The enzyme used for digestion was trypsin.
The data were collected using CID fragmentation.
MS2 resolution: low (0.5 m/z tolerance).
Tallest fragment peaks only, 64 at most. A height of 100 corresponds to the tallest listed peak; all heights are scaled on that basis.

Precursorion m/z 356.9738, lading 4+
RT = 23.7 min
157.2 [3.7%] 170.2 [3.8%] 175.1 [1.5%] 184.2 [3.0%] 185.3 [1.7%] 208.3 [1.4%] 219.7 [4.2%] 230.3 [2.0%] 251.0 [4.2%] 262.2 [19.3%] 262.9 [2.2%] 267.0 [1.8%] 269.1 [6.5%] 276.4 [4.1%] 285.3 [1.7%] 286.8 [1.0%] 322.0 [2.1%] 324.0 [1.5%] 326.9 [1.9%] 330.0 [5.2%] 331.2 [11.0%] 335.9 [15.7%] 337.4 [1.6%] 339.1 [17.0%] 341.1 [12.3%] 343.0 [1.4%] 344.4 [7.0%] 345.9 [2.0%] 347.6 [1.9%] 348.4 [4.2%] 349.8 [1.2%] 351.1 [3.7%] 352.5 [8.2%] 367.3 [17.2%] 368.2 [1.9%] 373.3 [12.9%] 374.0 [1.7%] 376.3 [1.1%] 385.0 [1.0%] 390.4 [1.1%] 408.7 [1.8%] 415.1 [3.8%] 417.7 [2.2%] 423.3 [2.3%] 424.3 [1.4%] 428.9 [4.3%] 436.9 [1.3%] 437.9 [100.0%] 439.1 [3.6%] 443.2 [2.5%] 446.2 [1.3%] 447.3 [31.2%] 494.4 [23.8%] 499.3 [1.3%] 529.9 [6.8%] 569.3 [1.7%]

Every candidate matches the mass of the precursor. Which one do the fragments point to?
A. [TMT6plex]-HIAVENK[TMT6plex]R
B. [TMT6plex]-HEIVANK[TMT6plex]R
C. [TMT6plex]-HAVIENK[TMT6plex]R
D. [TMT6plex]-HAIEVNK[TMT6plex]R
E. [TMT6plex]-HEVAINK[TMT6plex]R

Candidate D: [TMT6plex]-HAIEVNK[TMT6plex]R. Tally of matched b and y ions: 11 for A, 10 for B, 14 for C, 16 for D and 9 for E.

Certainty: very high, 99%
Fragment matches: 341.1 -> b4++ | 352.5 -> precursor-H2O++++ | 367.3 -> b1 | 368.2 -> b1 isotope | 373.3 -> y4++ | 437.9 -> y5++ | 447.3 -> b6++ | 494.4 -> y6++ | 529.9 -> y7++